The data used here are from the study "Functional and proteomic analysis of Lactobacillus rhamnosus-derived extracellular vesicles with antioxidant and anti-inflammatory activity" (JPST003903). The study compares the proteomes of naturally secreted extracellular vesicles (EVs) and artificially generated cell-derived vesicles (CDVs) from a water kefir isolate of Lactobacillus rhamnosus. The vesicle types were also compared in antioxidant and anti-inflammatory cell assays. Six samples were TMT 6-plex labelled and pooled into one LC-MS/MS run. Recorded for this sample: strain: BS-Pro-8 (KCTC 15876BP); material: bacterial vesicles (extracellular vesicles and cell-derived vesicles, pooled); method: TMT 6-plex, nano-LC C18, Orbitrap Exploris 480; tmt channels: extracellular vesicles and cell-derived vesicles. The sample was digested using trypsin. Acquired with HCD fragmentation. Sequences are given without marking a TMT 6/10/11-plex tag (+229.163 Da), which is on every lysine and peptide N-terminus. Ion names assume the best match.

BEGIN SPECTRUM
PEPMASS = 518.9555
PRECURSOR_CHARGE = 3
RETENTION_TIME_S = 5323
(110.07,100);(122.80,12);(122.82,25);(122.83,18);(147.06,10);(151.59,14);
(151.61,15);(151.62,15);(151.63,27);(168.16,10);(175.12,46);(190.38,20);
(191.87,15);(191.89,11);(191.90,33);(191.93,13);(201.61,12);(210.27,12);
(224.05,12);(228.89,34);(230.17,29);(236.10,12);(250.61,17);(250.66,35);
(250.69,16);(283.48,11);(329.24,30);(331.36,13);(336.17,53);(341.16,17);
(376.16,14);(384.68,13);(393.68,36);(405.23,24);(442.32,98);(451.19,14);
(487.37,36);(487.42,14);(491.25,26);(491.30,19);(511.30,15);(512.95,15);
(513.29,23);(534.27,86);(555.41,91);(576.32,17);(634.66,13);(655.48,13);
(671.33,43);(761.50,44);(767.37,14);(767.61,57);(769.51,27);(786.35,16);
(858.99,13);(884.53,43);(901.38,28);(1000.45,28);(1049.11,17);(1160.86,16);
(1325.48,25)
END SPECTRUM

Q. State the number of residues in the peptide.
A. 11 residues long.

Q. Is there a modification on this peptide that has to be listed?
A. No, nothing to report.

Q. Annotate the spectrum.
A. 175.12 y1 +R | 405.23 y3 +MV | 534.27 y4 +E | 671.33 y5 +H | 336.17 y5^2 | 786.35 y6 +D | 393.68 y6^2 | 901.38 y7 +D | 451.19 y7^2 | 1000.45 y8 +V | 329.24 b1 +V | 442.32 b2 +L | 555.41 b3 +I | 769.51 b5 +VD | 884.53 b6 +D | 511.30 b7^2 +H | 384.68 y6-H2O^2 | 512.95 parent-H2O^3 | 513.29 parent-NH3^3 | 110.07 imm(H) | 230.17 cleaved tag

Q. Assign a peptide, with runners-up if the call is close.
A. VLIVDDHEMVR (almost certain)

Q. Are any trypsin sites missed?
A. None.

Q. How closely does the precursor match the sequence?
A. Calculated m/z 518.9552 implies an error of +0.5 ppm.

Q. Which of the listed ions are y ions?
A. y1, y3, y4, y5, y6, y7 and y8.